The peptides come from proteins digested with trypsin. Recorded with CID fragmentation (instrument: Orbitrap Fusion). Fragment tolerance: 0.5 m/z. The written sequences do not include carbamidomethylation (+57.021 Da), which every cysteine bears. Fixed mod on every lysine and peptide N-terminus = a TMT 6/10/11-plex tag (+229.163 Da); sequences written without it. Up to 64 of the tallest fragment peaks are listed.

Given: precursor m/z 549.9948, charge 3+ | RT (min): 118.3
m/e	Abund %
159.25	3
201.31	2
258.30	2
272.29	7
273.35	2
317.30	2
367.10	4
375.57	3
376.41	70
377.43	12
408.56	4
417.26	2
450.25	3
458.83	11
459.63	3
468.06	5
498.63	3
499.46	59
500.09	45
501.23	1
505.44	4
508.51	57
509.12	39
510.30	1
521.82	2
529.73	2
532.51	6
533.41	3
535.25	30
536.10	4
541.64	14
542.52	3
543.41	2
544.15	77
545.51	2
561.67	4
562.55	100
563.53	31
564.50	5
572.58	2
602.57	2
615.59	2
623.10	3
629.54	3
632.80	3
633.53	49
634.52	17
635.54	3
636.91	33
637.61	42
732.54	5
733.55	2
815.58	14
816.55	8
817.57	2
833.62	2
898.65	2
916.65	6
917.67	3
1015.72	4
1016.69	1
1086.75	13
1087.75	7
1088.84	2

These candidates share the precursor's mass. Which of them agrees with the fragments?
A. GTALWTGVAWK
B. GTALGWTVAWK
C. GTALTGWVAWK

B - GTALGWTVAWK. Matched fragment ions of the b and y series: 11 for A, 16 for B and 11 for C.

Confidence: 0.99
Peak labels:
159.25  Imm-W
376.41  y1+
377.43  y1+ M+1
458.83  b7++
499.46  b8-H2O++
508.51  b8++
535.25  b9-H2O++
562.55  y2+
563.53  y2+ M+1
629.54  b5+
633.53  y3+
634.52  y3+ M+1
636.91  b10++
732.54  y4+
733.55  y4+ M+1
815.58  b6+
816.55  b6+ M+1
833.62  y5+
898.65  b7-H2O+
916.65  b7+
917.67  b7+ M+1
1015.72  b8+
1016.69  b8+ M+1
1086.75  b9+
1087.75  b9+ M+1